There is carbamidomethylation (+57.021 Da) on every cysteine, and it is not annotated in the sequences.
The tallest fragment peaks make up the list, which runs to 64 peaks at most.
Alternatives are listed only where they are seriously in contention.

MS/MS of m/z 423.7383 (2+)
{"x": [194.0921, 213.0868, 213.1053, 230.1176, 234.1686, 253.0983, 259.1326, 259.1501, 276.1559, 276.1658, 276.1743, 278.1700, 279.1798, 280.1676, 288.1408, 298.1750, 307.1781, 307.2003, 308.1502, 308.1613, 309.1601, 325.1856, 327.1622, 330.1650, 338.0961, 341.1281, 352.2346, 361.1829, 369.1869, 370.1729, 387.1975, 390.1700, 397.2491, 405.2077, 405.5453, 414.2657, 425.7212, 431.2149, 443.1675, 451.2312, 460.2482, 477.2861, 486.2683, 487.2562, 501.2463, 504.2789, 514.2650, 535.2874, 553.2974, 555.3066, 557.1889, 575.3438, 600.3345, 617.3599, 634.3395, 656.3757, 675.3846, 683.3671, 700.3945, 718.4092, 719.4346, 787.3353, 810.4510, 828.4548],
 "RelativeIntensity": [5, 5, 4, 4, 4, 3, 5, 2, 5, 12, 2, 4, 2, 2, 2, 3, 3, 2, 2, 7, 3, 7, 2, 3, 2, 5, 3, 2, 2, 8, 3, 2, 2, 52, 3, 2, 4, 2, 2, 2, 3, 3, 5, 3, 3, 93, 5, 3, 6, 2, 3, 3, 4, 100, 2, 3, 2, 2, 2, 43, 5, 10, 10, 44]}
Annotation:
m/z 213.0868: b2-NH3
m/z 276.1658: y2
m/z 325.1856: b3-H2O
m/z 330.1650: int. VET
m/z 387.1975: y3-H2O
m/z 405.2077: y3
m/z 486.2683: y4-H2O
m/z 487.2562: y4-NH3
m/z 504.2789: y4
m/z 553.2974: b5-H2O
m/z 600.3345: y5-NH3
m/z 617.3599: y5
m/z 700.3945: y6-H2O
m/z 718.4092: y6
Suggested sequence: QTLVETR
Confidence in the match: secure, 99%
Modifications: none; Chemical formula: C35H63N11O13; Error: +1.6 ppm; Share of listed intensity explained: 62%; Backbone bonds with an ion: 5 of 6; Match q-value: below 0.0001; Source protein: dTTP/UTP pyrophosphatase (BruAb1_0276, Q57FA3); Measured neutral mass: 845.462 Da; Residues whose order the peaks leave open: T6-R7

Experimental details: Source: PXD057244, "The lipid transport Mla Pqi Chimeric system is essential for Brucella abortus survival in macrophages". Source organism: Brucella abortus. The peptides come from proteins digested with trypsin. Instrument | timsTOF Pro.